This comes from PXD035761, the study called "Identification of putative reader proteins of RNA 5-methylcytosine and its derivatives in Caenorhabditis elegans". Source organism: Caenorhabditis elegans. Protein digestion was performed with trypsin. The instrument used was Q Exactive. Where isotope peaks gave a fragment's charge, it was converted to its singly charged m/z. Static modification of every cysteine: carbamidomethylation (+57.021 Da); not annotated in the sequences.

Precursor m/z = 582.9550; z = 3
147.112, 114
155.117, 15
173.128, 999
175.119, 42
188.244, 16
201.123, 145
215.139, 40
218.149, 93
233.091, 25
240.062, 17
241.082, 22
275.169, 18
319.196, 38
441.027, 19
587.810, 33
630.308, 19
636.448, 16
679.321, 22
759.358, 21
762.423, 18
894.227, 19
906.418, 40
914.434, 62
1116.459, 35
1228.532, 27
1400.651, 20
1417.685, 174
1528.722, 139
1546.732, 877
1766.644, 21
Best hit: SIENEIRDDNELTAK
Conf.: highly likely, 90%
Modifications: none | Chemical formula: C71H119N21O30 | Precursor mass error: -0.0 ppm | Intensity explained: 85% | Protein match: Nuclear anchorage protein 1 (anc-1, Q9N4M4) | Protein positions: 1575-1589
Ions assigned:
147.112, 114 "y1"
155.117, 15 "unknown"
173.128, 999 "a2"
175.119, 42 "unknown"
188.244, 16 "unknown"
201.123, 145 "b2"
215.139, 40 "int LT"
218.149, 93 "y2"
233.091, 25 "unknown"
240.062, 17 "unknown"
241.082, 22 "unknown"
275.169, 18 "unknown"
319.196, 38 "y3"
441.027, 19 "unknown"
587.810, 33 "y10^2"
630.308, 19 "unknown"
636.448, 16 "unknown"
679.321, 22 "unknown"
759.358, 21 "unknown"
762.423, 18 "unknown"
894.227, 19 "unknown"
906.418, 40 "unknown"
914.434, 62 "unknown"
1116.459, 35 "unknown"
1228.532, 27 "unknown"
1400.651, 20 "y12-NH3"
1417.685, 174 "y12"
1528.722, 139 "y13-H2O"
1546.732, 877 "y13"
1766.644, 21 "unknown"